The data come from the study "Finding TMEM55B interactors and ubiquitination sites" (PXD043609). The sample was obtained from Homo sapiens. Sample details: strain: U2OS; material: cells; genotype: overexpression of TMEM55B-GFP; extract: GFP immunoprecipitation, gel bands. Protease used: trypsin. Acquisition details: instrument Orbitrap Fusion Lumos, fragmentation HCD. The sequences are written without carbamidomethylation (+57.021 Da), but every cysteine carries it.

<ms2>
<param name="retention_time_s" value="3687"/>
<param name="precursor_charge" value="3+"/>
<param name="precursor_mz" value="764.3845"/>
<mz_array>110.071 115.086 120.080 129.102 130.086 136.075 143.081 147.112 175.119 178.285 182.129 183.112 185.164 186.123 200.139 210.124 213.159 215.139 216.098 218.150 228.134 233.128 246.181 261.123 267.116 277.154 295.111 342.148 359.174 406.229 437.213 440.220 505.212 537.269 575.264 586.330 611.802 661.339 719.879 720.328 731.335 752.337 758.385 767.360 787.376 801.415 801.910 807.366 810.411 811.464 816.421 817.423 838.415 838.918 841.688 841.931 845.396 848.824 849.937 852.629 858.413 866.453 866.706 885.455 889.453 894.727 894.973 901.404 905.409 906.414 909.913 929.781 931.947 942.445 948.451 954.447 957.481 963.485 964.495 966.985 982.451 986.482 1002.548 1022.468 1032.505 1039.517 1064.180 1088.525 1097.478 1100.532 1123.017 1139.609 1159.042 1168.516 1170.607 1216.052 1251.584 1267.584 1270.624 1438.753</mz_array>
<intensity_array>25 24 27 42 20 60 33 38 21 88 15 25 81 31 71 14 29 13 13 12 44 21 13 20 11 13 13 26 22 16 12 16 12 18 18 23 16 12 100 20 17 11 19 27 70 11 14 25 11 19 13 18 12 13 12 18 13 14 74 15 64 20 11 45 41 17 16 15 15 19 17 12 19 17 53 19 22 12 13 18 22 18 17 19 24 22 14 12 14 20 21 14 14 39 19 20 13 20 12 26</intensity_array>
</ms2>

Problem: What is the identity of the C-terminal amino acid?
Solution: Residue: lysine (K).

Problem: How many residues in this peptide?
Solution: It contains 20 residues.

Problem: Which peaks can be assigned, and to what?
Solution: 110.071 = immonium H, 129.102 = y1-H2O, 130.086 = y1-NH3, 136.075 = immonium Y, 147.112 = y1, 200.139 = a2, 210.124 = b2-H2O, 228.134 = b2, 246.181 = y2, 342.148 = b3-NH3, 359.174 = b3, 437.213 = PTTH internal, 505.212 = b4-NH3, 575.264 = b5-H2O, 719.879 = y13(2+), 758.385 = parent-H2O(3+), 801.415 = y14(2+), 801.910 = y14(2+)+i, 849.937 = y15(2+), 885.455 = y16(2+), 889.453 = y8, 966.985 = y17(2+), 1002.548 = y9, 1032.505 = y18(2+), 1139.609 = y10, 1438.753 = y13

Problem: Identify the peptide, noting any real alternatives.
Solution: QVMYAPYPTTHIDVDVNTVK
Assignment confidence: very high

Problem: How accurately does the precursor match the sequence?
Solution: The theoretical m/z is 764.3841, which gives an error of +0.6 ppm.

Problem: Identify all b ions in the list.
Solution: b2 and b3.